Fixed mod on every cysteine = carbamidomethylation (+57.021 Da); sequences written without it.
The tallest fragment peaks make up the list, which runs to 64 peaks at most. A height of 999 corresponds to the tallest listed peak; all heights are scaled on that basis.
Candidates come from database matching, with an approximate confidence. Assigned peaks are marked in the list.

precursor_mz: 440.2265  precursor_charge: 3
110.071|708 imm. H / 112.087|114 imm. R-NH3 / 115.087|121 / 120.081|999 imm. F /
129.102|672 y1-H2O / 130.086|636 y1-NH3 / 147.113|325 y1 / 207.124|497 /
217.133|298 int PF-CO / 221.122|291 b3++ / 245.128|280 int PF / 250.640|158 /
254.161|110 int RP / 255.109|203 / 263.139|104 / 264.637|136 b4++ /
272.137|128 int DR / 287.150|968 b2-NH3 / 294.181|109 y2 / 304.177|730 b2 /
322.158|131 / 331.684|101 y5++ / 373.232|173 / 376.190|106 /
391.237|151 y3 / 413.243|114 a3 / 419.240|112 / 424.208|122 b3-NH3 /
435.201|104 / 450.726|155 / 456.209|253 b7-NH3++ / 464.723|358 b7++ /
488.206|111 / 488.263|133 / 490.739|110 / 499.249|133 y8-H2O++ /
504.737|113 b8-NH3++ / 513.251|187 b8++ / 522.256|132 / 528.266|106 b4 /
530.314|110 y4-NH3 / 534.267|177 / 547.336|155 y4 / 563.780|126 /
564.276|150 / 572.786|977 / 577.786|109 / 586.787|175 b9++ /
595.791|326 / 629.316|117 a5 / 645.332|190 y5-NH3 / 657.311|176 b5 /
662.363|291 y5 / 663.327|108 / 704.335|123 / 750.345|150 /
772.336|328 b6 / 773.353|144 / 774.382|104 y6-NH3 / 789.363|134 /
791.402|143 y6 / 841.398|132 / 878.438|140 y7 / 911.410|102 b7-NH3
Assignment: FRHSEDRPFK
Match confidence: 0.99
Other contenders: none
Molecular formula: C59H87N19O16; Calculated monoisotopic mass: 1317.6578 Da; Precursor error: -0.1 ppm; Bonds covered: 8 of 9; Precursor neutral mass: 1317.658 Da; Residues the ladder does not order: F1-R2

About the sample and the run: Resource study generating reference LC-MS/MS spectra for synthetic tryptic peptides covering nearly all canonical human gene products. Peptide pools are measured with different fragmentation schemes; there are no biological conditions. Recorded for this sample: run type: standard. Fragmentation mode: HCD. Origin: chemical peptide synthesis.